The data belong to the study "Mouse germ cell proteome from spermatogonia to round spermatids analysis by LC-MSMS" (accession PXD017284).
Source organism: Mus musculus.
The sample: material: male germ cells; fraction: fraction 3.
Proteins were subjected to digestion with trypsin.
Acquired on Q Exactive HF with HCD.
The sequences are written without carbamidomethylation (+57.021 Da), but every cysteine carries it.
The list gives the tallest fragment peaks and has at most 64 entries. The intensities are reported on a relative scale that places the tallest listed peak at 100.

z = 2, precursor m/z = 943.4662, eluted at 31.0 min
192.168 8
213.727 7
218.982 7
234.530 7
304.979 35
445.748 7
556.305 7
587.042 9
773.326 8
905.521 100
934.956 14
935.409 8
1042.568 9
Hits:
1. QSMGPSGQAHPPPQTLPR - about even
Observed mass: 1884.918 Da
Annotated peaks: 905.52 is y8, 934.96 is parent-NH3²⁺, 1042.57 is y9, 773.33 is b8